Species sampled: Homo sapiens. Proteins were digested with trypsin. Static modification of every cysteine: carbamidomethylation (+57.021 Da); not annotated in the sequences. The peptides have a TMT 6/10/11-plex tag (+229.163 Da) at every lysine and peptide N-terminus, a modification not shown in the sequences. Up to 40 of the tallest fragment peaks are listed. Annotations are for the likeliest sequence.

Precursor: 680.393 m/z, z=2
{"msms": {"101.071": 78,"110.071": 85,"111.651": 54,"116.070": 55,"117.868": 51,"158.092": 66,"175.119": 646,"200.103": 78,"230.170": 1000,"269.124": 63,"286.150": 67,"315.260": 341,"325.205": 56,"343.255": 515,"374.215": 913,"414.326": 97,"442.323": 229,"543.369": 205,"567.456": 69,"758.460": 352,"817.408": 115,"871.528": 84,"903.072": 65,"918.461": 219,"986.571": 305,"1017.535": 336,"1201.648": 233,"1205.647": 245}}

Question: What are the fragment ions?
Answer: 175.119 y1 +R; 374.215 y3 +AQ; 817.408 y7; 918.461 y8 +T; 1017.535 y9 +V; 343.255 b1 +L; 442.323 b2 +V; 543.369 b3 +T; 758.460 b5 +SQ; 986.571 b7 +ID; 158.092 y1-NH3; 286.150 y2-NH3; 315.260 a1; 414.326 a2; 200.103 AQ internal; 101.071 imm. Q; 230.170 cleaved tag

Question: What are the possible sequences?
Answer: LVTSQIDAQR
Confidence: 0.99

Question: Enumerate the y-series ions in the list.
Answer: y1, y3, y7, y8 and y9.

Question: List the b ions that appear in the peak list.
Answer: b1, b2, b3, b5 and b7.